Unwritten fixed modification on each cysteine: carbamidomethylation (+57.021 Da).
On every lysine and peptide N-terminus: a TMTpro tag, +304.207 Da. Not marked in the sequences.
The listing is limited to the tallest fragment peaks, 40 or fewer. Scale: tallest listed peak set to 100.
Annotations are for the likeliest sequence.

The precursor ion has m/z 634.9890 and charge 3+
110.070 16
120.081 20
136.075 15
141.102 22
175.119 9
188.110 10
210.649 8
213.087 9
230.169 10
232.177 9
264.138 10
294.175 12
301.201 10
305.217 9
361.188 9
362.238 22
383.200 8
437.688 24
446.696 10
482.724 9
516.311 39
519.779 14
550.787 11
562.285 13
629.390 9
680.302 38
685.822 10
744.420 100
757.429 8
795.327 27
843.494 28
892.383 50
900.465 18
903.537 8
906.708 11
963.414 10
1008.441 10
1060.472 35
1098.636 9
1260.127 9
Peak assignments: 175.119 -> y1, 213.087 -> PD internal, 305.217 -> whole tag, 361.188 -> y3, 362.238 -> b1, 437.688 -> y8-H2O^2, 446.696 -> y8^2, 516.311 -> b3, 629.390 -> b4, 680.302 -> y6, 685.822 -> y13-NH3^2, 744.420 -> b5, 795.327 -> y7, 843.494 -> b6, 892.383 -> y8, 963.414 -> y9, 1060.472 -> y10
Possible sequences:
#1 GPGIDVPAPDMSTGER, probability 99%
Calculated mass: 1901.9478 Da
Share of listed intensity explained: 62%
Bond coverage: 11 of 15
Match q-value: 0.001
Source protein: Glutamate dehydrogenase 1, mitochondrial (GLUD1, P00367)
Protein positions: 216-231
Species: Homo sapiens
Termini: one end was not made by the enzyme

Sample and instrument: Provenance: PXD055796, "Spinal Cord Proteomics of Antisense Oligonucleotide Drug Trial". The material is from Homo sapiens. The sample: run type: fraction series; material: spinal cord tissue; extract: high-pH reversed-phase peptide fraction; fraction: 56. The peptides come from proteins digested with trypsin. Setup: Orbitrap Astral, HCD.